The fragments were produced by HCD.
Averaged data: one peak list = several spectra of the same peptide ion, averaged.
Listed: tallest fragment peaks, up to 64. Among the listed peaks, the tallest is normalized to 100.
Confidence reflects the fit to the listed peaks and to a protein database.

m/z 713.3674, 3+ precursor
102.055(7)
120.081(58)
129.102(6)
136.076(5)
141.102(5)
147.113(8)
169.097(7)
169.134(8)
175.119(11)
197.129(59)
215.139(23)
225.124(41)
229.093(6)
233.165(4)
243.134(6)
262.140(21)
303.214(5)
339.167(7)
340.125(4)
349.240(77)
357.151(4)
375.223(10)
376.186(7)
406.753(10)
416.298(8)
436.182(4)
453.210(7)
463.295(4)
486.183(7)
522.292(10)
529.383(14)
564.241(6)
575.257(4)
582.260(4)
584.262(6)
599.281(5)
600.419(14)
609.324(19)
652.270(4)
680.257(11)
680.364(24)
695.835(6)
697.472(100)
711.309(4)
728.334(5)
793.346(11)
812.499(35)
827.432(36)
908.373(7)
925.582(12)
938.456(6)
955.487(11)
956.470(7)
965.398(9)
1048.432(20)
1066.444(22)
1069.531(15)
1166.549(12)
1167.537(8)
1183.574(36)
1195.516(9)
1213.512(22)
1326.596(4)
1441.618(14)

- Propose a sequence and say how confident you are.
  Q(-17.03)GTDTGHLN(+0.98)GTFLDPALIKR, 99%

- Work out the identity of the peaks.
  120.081: imm(F)
141.102: int PA-28
169.097: int PA
175.119: y1
303.214: y2
349.240: y6^2+
376.186: int FLD
406.753: y7^2+
416.298: y3
463.295: y8^2+
486.183: b5
529.383: y4
600.419: y5
652.270: a7
680.257: b7
697.472: y6
793.346: b8
812.499: y7
908.373: b9
925.582: y8
965.398: b10
1048.432: b11-18
1066.444: b11
1213.512: b12
1326.596: b13
1441.618: b14

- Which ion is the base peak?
  The ion y6 gives the peak at m/z 697.472; it corresponds to the last 6 residues (PALIKR), charge 1+.

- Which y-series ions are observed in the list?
  y1, y2, y3, y4, y5, y6, y7 and y8.

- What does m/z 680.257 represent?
  m/z 680.257 = b7; the first 7 residues (QGTDTGH), charge 1+.

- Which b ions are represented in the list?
  b5, b7, b8, b9, b10, b11, b12, b13 and b14.